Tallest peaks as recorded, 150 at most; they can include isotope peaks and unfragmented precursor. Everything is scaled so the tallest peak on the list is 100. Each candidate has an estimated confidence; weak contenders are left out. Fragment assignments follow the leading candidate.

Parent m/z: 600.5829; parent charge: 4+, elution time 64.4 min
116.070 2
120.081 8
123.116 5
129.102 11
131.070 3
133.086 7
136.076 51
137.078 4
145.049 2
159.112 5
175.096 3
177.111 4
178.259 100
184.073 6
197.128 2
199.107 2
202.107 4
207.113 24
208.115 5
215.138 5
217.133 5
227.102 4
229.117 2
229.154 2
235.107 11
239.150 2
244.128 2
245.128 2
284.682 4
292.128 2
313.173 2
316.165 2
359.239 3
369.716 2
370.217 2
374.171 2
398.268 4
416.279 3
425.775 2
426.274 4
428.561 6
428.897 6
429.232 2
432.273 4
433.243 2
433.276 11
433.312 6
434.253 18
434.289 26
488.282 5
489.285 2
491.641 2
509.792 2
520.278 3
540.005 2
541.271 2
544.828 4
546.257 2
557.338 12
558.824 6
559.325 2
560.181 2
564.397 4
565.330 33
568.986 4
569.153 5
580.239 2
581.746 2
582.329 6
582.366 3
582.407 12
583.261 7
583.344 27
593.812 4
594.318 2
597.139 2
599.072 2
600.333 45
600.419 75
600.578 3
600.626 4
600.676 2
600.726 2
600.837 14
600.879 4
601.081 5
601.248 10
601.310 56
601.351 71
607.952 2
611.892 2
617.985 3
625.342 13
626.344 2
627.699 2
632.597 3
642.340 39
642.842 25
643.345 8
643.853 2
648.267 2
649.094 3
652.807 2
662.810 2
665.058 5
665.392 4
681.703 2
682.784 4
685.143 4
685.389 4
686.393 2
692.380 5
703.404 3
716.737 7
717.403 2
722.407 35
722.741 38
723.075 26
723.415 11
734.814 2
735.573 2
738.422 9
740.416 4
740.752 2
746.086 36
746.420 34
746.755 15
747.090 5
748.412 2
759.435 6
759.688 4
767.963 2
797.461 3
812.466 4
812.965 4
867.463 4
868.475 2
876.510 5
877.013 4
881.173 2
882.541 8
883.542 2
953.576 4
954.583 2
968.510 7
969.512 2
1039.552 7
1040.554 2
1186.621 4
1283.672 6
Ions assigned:
y3: 359.239
y4: 488.282
y5: 625.342
y5^2: 313.173
y6: 738.422
y6^2: 369.716
y7: 867.463
y8: 968.510
y9: 1039.552
y9^2: 520.278
y10: 1186.621
y10^2: 593.812
y11: 1283.672
y11^2: 642.340
y11^3: 428.561
y13^2: 748.412
y14^2: 812.466
y15^2: 876.510
y17^3: 665.058
y18^3: 703.404
y19^3: 722.407
y20^3: 746.086
b2: 235.107
b3: 292.128
b10^2: 558.824
a2: 207.113
prec^4: 600.578
int. PFA: 316.165
int. PFATE: 546.257
Imm-F: 120.081
Imm-Y: 136.076
Imm-Y M+1: 137.078
a2 M+1: 208.115
y6^2 M+1: 370.217
y11^3 M+1: 428.897
y11^3 M+2: 429.232
y4 M+1: 489.285
b10^2 M+1: 559.325
y10^2 M+1: 594.318
y5 M+1: 626.344
y11^2 M+1: 642.842
y11^2 M+2: 643.345
y17^3 M+1: 665.392
y19^3 M+1: 722.741
y19^3 M+2: 723.075
y19^3 M+3: 723.415
y20^3 M+1: 746.420
y20^3 M+2: 746.755
y20^3 M+3: 747.090
y14^2 M+1: 812.965
y15^2 M+1: 877.013
y8 M+1: 969.512
y9 M+1: 1040.554
Leading candidate: YAGDLQKKLVPFATELHERLA
Confidence: 99%
Formula: C110H175N29O31
Calculated mass: 2398.3009 Da
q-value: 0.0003
Order taken from the database: L5-Q6, L9-V10, R19-A21

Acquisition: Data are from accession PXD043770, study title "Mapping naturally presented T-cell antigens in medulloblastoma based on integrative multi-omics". Organism(s): Homo sapiens. No digest: the peptides were measured without adding a protease. Setup: Orbitrap Fusion Lumos, HCD.